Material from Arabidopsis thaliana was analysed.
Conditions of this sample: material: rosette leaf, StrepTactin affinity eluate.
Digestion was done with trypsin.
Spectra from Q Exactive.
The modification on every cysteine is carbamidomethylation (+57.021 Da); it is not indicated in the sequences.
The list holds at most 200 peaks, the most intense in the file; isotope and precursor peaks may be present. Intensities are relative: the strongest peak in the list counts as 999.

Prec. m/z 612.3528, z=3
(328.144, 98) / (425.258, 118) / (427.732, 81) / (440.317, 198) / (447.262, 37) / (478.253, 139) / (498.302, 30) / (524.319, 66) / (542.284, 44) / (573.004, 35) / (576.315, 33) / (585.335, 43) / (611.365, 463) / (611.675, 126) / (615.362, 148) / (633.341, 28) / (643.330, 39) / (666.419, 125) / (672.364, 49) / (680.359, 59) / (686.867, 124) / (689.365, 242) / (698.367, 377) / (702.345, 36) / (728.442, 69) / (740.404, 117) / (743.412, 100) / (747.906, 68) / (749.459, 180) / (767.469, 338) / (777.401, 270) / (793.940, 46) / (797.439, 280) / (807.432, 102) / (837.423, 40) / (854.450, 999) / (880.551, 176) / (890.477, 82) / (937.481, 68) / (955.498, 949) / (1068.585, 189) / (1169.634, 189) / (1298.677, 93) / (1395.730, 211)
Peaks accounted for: y3 at 425.258, y8 2+ at 427.732, b4 at 440.317, y9 2+ at 478.253, int. PETLT at 542.284, y11-H2O 2+ at 576.315, b6 at 666.419, y13-H2O 2+ at 689.365, y13 2+ at 698.367, y6 at 740.404, y14 2+ at 747.906, b7-H2O at 749.459, b7 at 767.469, y7 at 797.439, y8-NH3 at 837.423, y8 at 854.450, b8 at 880.551, y9-H2O at 937.481, y9 at 955.498, y10 at 1068.585, y11 at 1169.634, y12 at 1298.677, y13 at 1395.730
Proposed sequence: KLVVPETLTGGESVHLR (confidence 99%)
Modifications: none
Chemical formula: C81H139N23O25
Theoretical neutral mass: 1834.0312 Da
Error: +2.9 ppm
Backbone bonds with an ion: 10 of 16
Observed mass: 1834.037 Da
Order taken from the database: K1-V3, E12-V14, H15-R17